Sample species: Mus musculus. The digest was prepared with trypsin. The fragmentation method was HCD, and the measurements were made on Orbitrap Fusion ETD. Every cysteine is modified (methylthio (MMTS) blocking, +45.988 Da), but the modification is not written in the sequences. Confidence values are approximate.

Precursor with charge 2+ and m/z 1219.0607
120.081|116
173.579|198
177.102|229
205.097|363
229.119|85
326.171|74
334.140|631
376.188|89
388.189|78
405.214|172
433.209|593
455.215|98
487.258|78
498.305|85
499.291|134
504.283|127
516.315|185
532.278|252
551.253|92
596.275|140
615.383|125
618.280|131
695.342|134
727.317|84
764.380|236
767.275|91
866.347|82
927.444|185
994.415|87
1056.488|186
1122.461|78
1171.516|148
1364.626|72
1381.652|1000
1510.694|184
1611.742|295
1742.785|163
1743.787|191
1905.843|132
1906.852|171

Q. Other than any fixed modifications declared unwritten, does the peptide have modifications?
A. No, none.

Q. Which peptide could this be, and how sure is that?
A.
  GFEVVYMTEPIDEYCVQQLK | 0.99

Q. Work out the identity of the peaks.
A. {"immonium F": 120.08, "a2": 177.10, "b2": 205.10, "internal EV": 229.12, "internal PID": 326.17, "b3": 334.14, "internal FEV": 376.19, "a4": 405.21, "b4": 433.21, "internal EPID": 455.22, "y4-H2O": 498.31, "y4-NH3": 499.29, "a5": 504.28, "y4": 516.32, "b5": 532.28, "y5": 615.38, "internal PIDEY": 618.28, "b6": 695.34, "y6": 764.38, "internal PIDEYC": 767.28, "y9": 1171.52, "y11-NH3": 1364.63, "b13": 1510.69, "y13": 1611.74, "y14": 1742.79, "y14 M+1": 1743.79, "y15": 1905.84, "y15 M+1": 1906.85}

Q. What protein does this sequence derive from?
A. Heat shock protein HSP 90-beta (Hsp90ab1, P11499), residues 507 to 526.

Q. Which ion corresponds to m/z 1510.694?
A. The annotation at m/z 1510.694 is b13, which stands for the first 13 residues (GFEVVYMTEPIDE), charge 1+.